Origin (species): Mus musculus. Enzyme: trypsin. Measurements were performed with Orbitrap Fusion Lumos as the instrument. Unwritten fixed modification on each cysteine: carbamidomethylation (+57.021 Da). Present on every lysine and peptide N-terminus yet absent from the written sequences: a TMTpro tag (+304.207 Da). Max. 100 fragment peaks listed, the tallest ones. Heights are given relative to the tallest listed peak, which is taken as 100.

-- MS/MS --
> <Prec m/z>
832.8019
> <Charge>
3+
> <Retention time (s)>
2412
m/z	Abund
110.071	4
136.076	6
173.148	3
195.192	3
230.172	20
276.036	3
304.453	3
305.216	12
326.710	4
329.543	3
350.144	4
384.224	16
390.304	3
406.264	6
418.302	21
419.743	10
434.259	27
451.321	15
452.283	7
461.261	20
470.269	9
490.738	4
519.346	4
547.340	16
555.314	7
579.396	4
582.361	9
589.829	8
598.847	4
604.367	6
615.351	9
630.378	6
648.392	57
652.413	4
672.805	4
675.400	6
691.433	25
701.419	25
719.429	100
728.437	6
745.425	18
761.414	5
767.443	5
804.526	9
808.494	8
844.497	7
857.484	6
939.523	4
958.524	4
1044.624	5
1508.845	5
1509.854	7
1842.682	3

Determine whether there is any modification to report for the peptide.
None.

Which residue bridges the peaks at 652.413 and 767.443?
Measured gap 115.030 versus residue mass 115.027: a match to aspartate (D).

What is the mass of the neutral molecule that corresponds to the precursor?
2495.384 Da [(m/z − 1.00728) × 3].

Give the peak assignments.
- y1 +K, 451.321
- y2 +M, 582.361
- y3 +Y, 745.425
- y4 +V, 844.497
- y6 +SL, 1044.624
- b1 +L, 418.302
- b3 +PH, 652.413
- b3^2+, 326.710
- b4 +D, 767.443
- b4^2+, 384.224
- b5^2+ +A, 419.743
- b6 +T, 939.523
- b6^2+, 470.269
- b8^2+ +LG, 555.314
- b9^2+ +S, 598.847
- b6-H2O^2+, 461.261
- b9-H2O^2+, 589.829
- b12-H2O^2+, 761.414
- a1, 390.304
- imm. H, 110.071
- imm. Y, 136.076
- intact tag, 305.216

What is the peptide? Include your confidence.
LPHDATLGSQQSLVYMK
Reliability: 99%
Runners-up: nothing close